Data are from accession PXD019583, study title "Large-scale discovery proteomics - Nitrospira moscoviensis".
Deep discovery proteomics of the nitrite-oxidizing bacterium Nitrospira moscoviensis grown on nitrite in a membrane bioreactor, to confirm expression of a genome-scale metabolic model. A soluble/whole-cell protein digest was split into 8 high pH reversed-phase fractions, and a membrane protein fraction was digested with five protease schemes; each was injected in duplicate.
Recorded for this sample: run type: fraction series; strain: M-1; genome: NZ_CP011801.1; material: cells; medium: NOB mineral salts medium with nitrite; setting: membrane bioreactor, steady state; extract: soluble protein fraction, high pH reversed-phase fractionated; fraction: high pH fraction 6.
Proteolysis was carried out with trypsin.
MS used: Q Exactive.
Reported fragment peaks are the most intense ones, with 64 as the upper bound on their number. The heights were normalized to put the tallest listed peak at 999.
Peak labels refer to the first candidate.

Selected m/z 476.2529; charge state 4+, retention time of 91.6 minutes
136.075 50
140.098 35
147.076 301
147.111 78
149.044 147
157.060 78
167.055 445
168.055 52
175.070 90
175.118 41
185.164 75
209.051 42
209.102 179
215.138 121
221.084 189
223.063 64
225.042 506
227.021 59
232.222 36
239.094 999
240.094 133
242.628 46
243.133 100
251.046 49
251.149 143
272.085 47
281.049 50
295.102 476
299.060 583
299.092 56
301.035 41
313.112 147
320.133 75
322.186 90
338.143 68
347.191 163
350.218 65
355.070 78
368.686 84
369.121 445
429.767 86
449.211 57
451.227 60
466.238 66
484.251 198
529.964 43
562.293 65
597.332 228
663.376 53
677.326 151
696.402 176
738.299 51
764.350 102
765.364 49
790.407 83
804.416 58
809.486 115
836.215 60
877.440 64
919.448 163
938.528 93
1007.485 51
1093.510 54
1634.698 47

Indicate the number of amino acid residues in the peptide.
Residue count: 16.

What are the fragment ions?
a(2) (147.076) | y(5) (597.332) | y(4) (484.251) | y(6) (696.402) | y(3) (347.191) | y(7) (809.486) | y(8) (938.528) | b(2) (175.070) | LHA internal (322.186) | y(1) (147.111) | b(2)-H2O (157.060) | HAE-H2O internal (320.133) | HAE internal (338.143) | y(4)-H2O (466.238) | VLH internal (350.218) | YREL internal (562.293) | LHAE internal (451.227) | YRE internal (449.211) | b(9) (1093.510) | b(6) (738.299) | imm Y (136.075) | b(3)-H2O (272.085) | y(4)++ (242.628)

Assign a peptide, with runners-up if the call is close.
SSDYRELLELVLHAEK (confidence 0.99)

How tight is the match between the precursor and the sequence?
m/z calculated: 476.2546. Resulting error: -3.6 ppm.

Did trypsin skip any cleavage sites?
Missed sites: 1, after R5.

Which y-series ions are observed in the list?
y1, y3, y4, y5, y6, y7 and y8.

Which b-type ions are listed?
b2, b6 and b9.